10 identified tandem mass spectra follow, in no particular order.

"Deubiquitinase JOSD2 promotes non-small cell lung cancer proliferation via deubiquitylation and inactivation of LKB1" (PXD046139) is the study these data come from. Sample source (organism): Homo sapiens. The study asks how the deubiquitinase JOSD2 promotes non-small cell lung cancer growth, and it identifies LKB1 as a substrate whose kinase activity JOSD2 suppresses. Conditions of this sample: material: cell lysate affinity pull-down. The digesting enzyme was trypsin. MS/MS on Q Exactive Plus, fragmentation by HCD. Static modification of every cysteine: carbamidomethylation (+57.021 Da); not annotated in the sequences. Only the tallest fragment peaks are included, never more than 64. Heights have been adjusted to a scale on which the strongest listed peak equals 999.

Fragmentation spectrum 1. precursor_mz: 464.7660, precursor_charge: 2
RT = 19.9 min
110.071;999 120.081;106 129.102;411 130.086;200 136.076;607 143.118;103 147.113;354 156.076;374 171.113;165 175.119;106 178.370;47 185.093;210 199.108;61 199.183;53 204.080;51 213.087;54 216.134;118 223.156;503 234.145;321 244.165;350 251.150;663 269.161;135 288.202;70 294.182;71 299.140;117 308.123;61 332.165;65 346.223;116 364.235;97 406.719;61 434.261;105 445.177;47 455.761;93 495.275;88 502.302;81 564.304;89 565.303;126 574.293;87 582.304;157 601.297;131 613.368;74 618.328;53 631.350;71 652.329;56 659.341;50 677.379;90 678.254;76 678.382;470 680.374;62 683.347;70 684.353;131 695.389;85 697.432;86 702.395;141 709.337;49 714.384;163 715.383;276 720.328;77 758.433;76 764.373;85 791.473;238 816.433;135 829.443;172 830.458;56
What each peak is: 147.113 (y1); 234.145 (y2); 434.261 (y4); 565.303 (y5); 678.382 (y6); 791.473 (y7); 251.150 (b2); 364.235 (b3); 495.275 (b4); 582.304 (b5); 695.389 (b6); 129.102 (y1-18); 130.086 (y1-17); 216.134 (y2-18); 346.223 (b3-18); 564.304 (b5-18); 677.379 (b6-18); 223.156 (a2); 455.761 (parent-18(2+)); 332.165 (int. LMS); 110.071 (immonium H)
Candidate peptides:
- HLLMSISK: very high
Theoretical neutral mass: 927.5212 Da; Protein: Chromodomain-helicase-DNA-binding protein 6 (CHD6, Q8TD26); Measured neutral mass: 927.517 Da

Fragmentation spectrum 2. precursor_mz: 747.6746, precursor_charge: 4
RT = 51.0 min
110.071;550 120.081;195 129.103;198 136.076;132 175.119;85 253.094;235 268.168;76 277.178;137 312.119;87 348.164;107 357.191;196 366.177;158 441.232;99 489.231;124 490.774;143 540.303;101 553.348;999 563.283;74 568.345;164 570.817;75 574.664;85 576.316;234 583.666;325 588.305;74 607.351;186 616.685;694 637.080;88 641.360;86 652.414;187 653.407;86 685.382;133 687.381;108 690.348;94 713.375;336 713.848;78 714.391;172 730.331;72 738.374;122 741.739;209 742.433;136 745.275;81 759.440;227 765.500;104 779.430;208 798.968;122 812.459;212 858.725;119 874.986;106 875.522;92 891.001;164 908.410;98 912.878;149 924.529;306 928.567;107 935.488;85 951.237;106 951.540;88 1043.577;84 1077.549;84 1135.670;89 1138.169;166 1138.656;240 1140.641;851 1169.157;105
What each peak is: 175.119 (y1); 553.348 (y5); 277.178 (y5(2+)); 652.414 (y6); 765.500 (y7); 928.567 (y8); 1043.577 (y9); 1140.641 (y10); 570.817 (y10(2+)); 891.001 (y16(2+)); 1138.169 (y21(2+)); 253.094 (b2); 366.177 (b3); 576.316 (b5); 713.375 (b6); 357.191 (b6(2+)); 441.232 (b8(2+)); 490.774 (b9(2+)); 540.303 (b10(2+)); 874.986 (b16(2+)); 583.666 (b16(3+)); 924.529 (b17(2+)); 616.685 (b17(3+)); 687.381 (b19(3+)); 741.739 (b20(3+)); 779.430 (b21(3+)); 812.459 (b22(3+)); 348.164 (b3-18); 685.382 (a6); 268.168 (int. PAV); 588.305 (int. PDYLV); 110.071 (immonium H); 136.076 (immonium Y)
Candidate peptides:
- HDLPLHPAVVKPHLGHVPDYLVPPALR: very high
Theoretical neutral mass: 2986.6658 Da; Protein: Probable ATP-dependent RNA helicase DDX56 (DDX56, Q9NY93); Measured neutral mass: 2986.669 Da

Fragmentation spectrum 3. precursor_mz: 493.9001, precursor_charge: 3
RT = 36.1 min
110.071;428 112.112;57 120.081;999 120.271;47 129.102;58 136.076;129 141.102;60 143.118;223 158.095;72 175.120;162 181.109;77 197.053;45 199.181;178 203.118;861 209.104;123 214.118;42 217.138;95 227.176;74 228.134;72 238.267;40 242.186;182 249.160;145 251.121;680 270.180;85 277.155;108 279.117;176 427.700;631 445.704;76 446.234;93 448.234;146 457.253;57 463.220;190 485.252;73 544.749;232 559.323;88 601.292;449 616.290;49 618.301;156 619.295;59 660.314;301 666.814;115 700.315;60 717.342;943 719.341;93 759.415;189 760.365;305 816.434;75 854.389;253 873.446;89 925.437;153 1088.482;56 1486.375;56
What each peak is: 175.120 (y1); 448.234 (y3); 660.314 (y5); 717.342 (y6); 854.389 (y7); 427.700 (y7(2+)); 925.437 (y8); 463.220 (y8(2+)); 1088.482 (y9); 544.749 (y9(2+)); 601.292 (y10(2+)); 666.814 (y11(2+)); 279.117 (b2); 158.095 (y1-17); 700.315 (y6-17); 251.121 (a2); 181.109 (int. AH-28); 209.104 (int. AH); 249.160 (int. LY-28); 277.155 (int. LY); 485.252 (int. LYAH); 110.071 (immonium H); 120.081 (immonium F); 136.076 (immonium Y)
Candidate peptides:
- FMLYAHGPDLCR: very high
Theoretical neutral mass: 1478.6799 Da; Protein: Ribonuclease 3 (DROSHA, Q9NRR4); Measured neutral mass: 1478.678 Da

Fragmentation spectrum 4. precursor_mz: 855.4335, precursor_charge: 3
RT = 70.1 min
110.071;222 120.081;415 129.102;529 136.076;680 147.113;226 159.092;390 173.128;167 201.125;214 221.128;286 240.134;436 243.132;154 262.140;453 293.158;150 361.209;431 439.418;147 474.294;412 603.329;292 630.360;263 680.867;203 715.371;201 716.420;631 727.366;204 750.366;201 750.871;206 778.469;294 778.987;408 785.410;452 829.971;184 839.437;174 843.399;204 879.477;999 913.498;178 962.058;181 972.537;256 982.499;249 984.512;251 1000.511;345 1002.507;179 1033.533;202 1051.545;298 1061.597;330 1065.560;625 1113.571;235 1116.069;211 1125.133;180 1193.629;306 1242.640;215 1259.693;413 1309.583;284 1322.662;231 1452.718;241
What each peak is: 147.113 (y1); 262.140 (y2); 361.209 (y3); 474.294 (y4); 603.329 (y5); 716.420 (y6); 879.477 (y7); 1065.560 (y8); 1193.629 (y9); 1322.662 (y10); 785.410 (b7); 1000.511 (b10); 1242.640 (b12); 750.366 (b14(2+)); 129.102 (y1-18); 240.134 (b2-18); 839.437 (b8-17); 982.499 (b10-18); 173.128 (int. SL-28); 201.125 (int. SL); 243.132 (int. LE); 136.076 (immonium Y); 159.092 (immonium W); 750.871 (b14(2+)+i)
Candidate peptides:
- KEPPVYAAGSLEEQWYLEIVDK: very high
Theoretical neutral mass: 2563.2846 Da; Protein: Zinc finger protein 512 (ZNF512, Q96ME7); Measured neutral mass: 2563.279 Da

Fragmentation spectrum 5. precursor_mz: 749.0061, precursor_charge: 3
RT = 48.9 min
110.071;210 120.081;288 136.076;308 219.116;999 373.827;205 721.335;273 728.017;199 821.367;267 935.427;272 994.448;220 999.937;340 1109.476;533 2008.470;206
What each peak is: 721.335 (y6); 994.448 (y8); 1109.476 (y9); 821.367 (y14(2+)); 935.427 (y16(2+)); 219.116 (a2); 120.081 (immonium F)
Candidate peptides:
- M[+15.9949]VEEVFSNAIDCLSDEDKK: high
Theoretical neutral mass: 2243.9926 Da; Protein: Exosome RNA helicase MTR4 (MTREX, P42285); Measured neutral mass: 2243.996 Da

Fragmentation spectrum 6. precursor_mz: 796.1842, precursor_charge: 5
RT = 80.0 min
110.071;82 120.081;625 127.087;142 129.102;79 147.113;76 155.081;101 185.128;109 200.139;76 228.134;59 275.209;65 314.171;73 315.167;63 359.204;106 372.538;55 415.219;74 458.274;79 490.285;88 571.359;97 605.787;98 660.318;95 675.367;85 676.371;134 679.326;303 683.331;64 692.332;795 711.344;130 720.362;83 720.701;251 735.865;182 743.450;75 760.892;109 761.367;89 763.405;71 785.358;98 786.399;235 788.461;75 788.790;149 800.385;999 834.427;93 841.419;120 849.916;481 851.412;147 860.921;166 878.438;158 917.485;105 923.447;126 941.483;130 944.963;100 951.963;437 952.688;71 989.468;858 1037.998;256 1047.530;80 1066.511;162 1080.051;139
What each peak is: 147.113 (y1); 275.209 (y2); 763.405 (y6); 834.427 (y7); 760.892 (y13(2+)); 860.921 (y15(2+)); 989.468 (y17(2+)); 1037.998 (y18(2+)); 692.332 (y18(3+)); 1066.511 (y19(2+)); 711.344 (y19(3+)); 605.787 (b10(2+)); 679.326 (b11(2+)); 735.865 (b12(2+)); 800.385 (b13(2+)); 849.916 (b14(2+)); 923.447 (b15(2+)); 951.963 (b16(2+)); 129.102 (y1-18); 841.419 (b14-17(2+)); 127.087 (int. GP-28); 155.081 (int. GP); 185.128 (int. AL); 200.139 (int. LN-28); 228.134 (int. LN); 110.071 (immonium H); 120.081 (immonium F)
Candidate peptides:
- YAHLNM[+15.9949]DLHVFIEVFGPPCEAYALMAHAMEEVKK: high
Theoretical neutral mass: 3975.8820 Da; Protein: KH domain-containing, RNA-binding, signal transduction-associated protein 1 (KHDRBS1, Q07666); Measured neutral mass: 3975.885 Da

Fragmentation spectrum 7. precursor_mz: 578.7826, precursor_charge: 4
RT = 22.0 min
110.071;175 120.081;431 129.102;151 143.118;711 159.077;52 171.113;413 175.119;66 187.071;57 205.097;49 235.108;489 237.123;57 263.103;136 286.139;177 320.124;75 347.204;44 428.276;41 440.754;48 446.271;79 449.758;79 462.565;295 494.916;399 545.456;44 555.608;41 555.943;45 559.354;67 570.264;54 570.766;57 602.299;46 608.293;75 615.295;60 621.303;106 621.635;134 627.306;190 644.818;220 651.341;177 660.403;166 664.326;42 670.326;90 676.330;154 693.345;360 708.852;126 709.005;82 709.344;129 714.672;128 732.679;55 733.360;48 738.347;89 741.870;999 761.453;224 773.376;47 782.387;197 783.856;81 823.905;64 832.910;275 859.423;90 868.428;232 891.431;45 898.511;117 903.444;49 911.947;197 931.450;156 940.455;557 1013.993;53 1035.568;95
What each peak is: 175.119 (y1); 347.204 (y3); 446.271 (y4); 559.354 (y5); 660.403 (y6); 761.453 (y7); 898.511 (y8); 449.758 (y8(2+)); 1035.568 (y9); 651.341 (y11(2+)); 708.852 (y12(2+)); 782.387 (y13(2+)); 832.910 (y14(2+)); 555.608 (y14(3+)); 868.428 (y15(2+)); 911.947 (y16(2+)); 608.293 (y16(3+)); 940.455 (y17(2+)); 627.306 (y17(3+)); 1013.993 (y18(2+)); 676.330 (y18(3+)); 714.672 (y19(3+)); 738.347 (y20(3+)); 171.113 (b2); 286.139 (b3); 440.754 (y8-18(2+)); 773.376 (y13-18(2+)); 823.905 (y14-18(2+)); 859.423 (y15-18(2+)); 931.450 (y17-18(2+)); 143.118 (a2); 159.077 (int. SA); 187.071 (int. AD); 205.097 (int. FG); 235.108 (int. DF-28); 263.103 (int. DF); 320.124 (int. DFG); 110.071 (immonium H); 120.081 (immonium F); 555.943 (y14(3+)+i)
Candidate peptides:
- VADFGSATFDHEHHTTIVATR: very high
Theoretical neutral mass: 2311.0982 Da; Protein: Dual specificity protein kinase CLK3 (CLK3, P49761); Measured neutral mass: 2311.101 Da

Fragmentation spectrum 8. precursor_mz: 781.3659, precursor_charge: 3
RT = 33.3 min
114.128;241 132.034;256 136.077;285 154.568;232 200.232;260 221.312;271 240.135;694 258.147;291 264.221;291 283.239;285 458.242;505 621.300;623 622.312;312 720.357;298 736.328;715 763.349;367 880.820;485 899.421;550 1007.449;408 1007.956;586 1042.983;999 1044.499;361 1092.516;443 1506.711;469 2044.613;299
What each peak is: 458.242 (y4); 621.300 (y5); 736.328 (y6); 1506.711 (y14); 899.421 (y17(2+)); 1042.983 (y20(2+)); 1092.516 (y21(2+)); 258.147 (b3); 240.135 (b3-18); 136.077 (immonium Y)
Candidate peptides:
- ASVATDGPHPSGLTDSLDYPGER: high
Theoretical neutral mass: 2341.0822 Da; Protein: GDNF-inducible zinc finger protein 1 (GZF1, Q9H116); Measured neutral mass: 2341.076 Da

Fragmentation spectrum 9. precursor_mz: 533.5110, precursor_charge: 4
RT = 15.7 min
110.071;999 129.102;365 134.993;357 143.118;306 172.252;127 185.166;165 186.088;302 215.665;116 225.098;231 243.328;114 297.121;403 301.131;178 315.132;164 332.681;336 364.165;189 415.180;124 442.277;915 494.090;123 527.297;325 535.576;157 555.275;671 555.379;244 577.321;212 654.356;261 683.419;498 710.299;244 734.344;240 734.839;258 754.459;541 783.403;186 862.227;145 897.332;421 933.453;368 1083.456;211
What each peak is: 364.165 (y3); 710.299 (y6); 1083.456 (y9); 734.344 (y13(2+)); 535.576 (y14(3+)); 301.131 (b2); 527.297 (b4); 332.681 (b5(2+)); 129.102 (y1-18); 110.071 (immonium H); 734.839 (y13(2+)+i)
Candidate peptides:
- HYLIHAGQKPFECSVCGK: high
Theoretical neutral mass: 2130.0139 Da; Protein: Zinc finger protein 770 (ZNF770, Q6IQ21); Measured neutral mass: 2130.015 Da

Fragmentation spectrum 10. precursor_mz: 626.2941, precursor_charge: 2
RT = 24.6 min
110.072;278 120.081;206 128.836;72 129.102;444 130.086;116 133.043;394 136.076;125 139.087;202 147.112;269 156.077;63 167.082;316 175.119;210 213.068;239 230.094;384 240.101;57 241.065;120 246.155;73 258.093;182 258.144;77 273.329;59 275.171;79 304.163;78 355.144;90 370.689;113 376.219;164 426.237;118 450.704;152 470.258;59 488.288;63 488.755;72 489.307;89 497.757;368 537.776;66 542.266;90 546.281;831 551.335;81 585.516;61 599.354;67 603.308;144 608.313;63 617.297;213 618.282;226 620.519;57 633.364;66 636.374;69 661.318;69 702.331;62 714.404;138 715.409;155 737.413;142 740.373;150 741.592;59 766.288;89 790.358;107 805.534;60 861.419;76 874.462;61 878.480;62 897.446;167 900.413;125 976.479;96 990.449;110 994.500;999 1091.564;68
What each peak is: 147.112 (y1); 275.171 (y2); 376.219 (y3); 489.307 (y4); 636.374 (y5); 737.413 (y6); 897.446 (y7); 994.500 (y8); 497.757 (y8(2+)); 1091.564 (y9); 546.281 (y9(2+)); 258.093 (b2); 355.144 (b3); 129.102 (y1-18); 130.086 (y1-17); 258.144 (y2-17); 976.479 (y8-18); 488.755 (y8-18(2+)); 537.776 (y9-17(2+)); 133.043 (a1); 230.094 (a2); 617.297 (parent-18(2+)); 120.081 (immonium F)
Candidate peptides:
- CPPCTFLTQK: very high
Theoretical neutral mass: 1250.5788 Da; Protein: Transcriptional repressor NF-X1 (NFX1, Q12986); Measured neutral mass: 1250.574 Da